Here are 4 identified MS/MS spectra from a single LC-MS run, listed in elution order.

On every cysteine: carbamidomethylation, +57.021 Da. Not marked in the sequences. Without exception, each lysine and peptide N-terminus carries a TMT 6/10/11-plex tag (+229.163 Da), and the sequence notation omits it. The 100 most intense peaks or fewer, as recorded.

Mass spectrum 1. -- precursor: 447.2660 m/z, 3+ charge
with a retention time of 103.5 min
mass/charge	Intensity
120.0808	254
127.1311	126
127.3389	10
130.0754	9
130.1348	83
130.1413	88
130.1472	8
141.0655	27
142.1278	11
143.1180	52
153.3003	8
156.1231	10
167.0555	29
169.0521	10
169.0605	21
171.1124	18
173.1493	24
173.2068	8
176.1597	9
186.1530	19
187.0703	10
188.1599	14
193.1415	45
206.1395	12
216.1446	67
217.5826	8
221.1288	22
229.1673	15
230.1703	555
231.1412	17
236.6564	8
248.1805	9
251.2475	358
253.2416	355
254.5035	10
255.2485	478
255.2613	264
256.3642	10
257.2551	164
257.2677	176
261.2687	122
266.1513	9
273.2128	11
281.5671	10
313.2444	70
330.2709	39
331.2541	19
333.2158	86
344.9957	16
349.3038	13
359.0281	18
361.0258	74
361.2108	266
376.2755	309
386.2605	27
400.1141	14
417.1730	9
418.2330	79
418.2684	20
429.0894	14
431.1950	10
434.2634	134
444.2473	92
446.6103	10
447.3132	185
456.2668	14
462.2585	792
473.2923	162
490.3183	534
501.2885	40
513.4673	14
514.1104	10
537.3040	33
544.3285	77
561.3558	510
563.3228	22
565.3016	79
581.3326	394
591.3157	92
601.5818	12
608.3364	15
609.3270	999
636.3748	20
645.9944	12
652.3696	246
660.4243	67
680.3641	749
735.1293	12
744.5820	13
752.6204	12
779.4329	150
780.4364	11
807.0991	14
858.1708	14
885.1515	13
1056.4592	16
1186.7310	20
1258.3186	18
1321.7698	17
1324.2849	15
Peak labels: 376.2755 (y1); 490.3183 (y2); 561.3558 (y3); 660.4243 (y4); 361.2108 (b1); 462.2585 (b2); 609.3270 (b3); 680.3641 (b4); 779.4329 (b5); 473.2923 (y2-NH3); 544.3285 (y3-NH3); 444.2473 (b2-H2O); 591.3157 (b3-H2O); 333.2158 (a1); 434.2634 (a2); 581.3326 (a3); 652.3696 (a4); 143.1180 (int AV-CO); 171.1124 (int AV); 120.0808 (Imm-F); 230.1703 (tag ion); 127.1311 (tag reporter); 130.1348 (tag reporter); 130.1413 (tag reporter); 130.1472 (tag reporter); 780.4364 (b5 iso1)
Peptide: MTFAVANK, 99%
Observed mass: 1338.776 Da

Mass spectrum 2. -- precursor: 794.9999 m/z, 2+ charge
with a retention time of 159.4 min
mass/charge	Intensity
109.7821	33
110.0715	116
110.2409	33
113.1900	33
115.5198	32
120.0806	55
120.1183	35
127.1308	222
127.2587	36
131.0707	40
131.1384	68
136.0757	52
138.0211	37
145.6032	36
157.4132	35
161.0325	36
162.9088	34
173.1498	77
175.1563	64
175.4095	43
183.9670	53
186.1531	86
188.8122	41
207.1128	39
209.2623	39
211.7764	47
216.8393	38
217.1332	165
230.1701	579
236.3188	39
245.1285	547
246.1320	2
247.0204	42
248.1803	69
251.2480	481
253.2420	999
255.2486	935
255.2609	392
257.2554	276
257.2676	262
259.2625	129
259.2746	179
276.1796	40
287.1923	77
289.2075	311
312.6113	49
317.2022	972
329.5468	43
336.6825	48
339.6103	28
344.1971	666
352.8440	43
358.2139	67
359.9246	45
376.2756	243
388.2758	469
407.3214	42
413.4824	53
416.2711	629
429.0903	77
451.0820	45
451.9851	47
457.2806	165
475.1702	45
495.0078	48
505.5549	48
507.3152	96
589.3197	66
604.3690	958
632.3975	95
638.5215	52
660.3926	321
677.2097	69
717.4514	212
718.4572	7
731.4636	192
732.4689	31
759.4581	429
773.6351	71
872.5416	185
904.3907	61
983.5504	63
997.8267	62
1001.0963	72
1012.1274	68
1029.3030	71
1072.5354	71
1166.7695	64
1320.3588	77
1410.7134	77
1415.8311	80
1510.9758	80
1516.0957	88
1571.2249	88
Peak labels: 376.2756 (y1); 507.3152 (y2); 604.3690 (y3); 717.4514 (y4); 317.2022 (b1); 416.2711 (b2); 660.3926 (b4); 759.4581 (b5); 872.5416 (b6); 289.2075 (a1); 388.2758 (a2); 632.3975 (a4); 731.4636 (a5); 344.1971 (int VPF); 457.2806 (int PFVI); 120.0806 (Imm-F); 230.1701 (tag ion); 127.1308 (tag reporter); 131.1384 (tag reporter); 718.4572 (y4 iso1); 732.4689 (a5 iso1)
Peptide: SVPFVIIPMK, 99%
Taxon: Cyprinodon variegatus; Observed mass: 1587.985 Da

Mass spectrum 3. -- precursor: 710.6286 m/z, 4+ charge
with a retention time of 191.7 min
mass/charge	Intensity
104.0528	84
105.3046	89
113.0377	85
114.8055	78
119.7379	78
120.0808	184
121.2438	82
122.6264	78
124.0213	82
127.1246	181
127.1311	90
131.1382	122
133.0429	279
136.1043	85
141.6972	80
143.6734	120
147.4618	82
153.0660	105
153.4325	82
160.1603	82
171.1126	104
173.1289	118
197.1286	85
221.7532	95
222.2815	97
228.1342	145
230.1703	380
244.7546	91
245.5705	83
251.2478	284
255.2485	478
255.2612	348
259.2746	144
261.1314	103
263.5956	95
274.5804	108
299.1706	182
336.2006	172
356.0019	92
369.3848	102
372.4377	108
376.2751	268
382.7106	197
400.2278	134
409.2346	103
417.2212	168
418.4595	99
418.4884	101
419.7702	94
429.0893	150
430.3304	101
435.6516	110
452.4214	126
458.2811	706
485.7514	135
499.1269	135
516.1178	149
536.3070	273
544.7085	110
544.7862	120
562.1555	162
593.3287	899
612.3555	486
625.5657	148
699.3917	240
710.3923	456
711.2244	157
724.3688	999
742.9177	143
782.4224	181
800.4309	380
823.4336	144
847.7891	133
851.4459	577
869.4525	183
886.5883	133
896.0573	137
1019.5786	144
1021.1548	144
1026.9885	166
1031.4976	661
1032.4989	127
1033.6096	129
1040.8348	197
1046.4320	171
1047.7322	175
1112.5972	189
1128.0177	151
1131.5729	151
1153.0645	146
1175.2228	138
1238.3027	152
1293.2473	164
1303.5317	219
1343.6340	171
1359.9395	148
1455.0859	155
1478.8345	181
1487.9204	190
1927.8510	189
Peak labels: 376.2751 (y1); 536.3070 (y2); 593.3287 (y3); 724.3688 (y4); 823.4336 (y5); 458.2811 (b2); 612.3555 (b4); 699.3917 (b5); 800.4309 (b6); 1031.4976 (b8); 782.4224 (b6-H2O); 228.1342 (int GLG); 299.1706 (int GLGA); 104.0528 (Imm-M); 120.0808 (Imm-F); 133.0429 (Imm-C(cam)); 230.1703 (tag ion); 127.1246 (tag reporter); 127.1311 (tag reporter); 131.1382 (tag reporter); 1032.4989 (b8 iso1)
Peptide: VEPGSTCAVFGLGAVGLATVMGCK, 90%
Taxon: Cyprinodon variegatus; Observed mass: 2838.485 Da

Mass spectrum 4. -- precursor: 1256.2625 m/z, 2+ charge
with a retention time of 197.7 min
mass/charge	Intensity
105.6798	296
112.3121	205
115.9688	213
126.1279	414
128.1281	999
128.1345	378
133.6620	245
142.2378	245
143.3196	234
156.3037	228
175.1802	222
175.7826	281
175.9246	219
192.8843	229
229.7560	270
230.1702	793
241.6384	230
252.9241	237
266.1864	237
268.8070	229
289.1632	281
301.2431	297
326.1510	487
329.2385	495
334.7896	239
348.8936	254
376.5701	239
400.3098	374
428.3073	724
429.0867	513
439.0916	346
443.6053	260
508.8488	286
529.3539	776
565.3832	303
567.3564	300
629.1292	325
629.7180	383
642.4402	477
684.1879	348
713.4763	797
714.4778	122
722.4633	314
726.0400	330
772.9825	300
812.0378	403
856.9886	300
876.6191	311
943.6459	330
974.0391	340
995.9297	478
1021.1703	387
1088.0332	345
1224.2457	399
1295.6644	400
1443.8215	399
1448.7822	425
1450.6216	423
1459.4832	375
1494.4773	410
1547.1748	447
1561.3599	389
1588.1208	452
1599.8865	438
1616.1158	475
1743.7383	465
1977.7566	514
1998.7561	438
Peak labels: 329.2385 (b1); 428.3073 (b2); 529.3539 (b3); 642.4402 (b4); 713.4763 (b5); 301.2431 (a1); 400.3098 (a2); 230.1702 (tag ion); 126.1279 (tag reporter); 128.1281 (tag reporter); 128.1345 (tag reporter); 714.4778 (b5 iso1)
Peptide: VVTIAPGLFSTPLLASLPEK, 90%
Taxon: Cyprinodon variegatus; Observed mass: 2510.510 Da

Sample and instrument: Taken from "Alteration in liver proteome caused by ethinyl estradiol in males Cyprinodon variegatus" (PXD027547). The material is from Cyprinodon variegatus. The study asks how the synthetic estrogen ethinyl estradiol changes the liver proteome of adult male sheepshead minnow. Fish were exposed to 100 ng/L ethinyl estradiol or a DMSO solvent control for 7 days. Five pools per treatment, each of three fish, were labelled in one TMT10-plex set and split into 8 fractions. Sample details: run type: fraction series; material: liver; sex: male; TMT mix: 5 ethinyl estradiol 100 ng/L pools and 5 solvent control (DMSO) pools; time: 7 days exposure. Protein digestion was performed with trypsin. Spectra were acquired on LTQ Orbitrap Elite.